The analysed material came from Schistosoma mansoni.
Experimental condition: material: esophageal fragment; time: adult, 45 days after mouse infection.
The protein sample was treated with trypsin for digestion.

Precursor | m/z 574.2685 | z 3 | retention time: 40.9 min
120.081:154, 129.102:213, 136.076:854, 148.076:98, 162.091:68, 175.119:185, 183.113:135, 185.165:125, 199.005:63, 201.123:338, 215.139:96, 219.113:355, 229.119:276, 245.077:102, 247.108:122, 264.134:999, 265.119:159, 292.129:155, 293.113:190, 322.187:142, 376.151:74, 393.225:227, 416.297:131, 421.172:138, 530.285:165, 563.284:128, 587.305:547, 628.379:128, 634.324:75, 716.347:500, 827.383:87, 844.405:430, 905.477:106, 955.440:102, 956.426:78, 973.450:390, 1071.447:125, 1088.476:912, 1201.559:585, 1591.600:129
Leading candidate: [+57.0215]-AYEVLDEQEGHAFR (confidence 0.70) / anything else (confidence 0.30)
Observed mass: 1719.784 Da
Matched peaks: a2 at 264.134 | y9 at 1088.476 | imm Y at 136.076 | y10 at 1201.559 | y5 at 587.305 | y6 at 716.347 | y7 at 844.405 | y8 at 973.450 | AF internal at 219.113 | EV-CO internal at 201.123 | EV internal at 229.119 | y3 at 393.225 | YE internal at 293.113 | y1 at 175.119 | y4 at 530.285 | YE-CO internal at 265.119 | b2 at 292.129 | imm F at 120.081 | y2 at 322.187 | b3 at 421.172 | y9-NH3 at 1071.447 | y8-H2O at 955.440 | DE internal at 245.077 | y7-NH3 at 827.383 | y8-NH3 at 956.426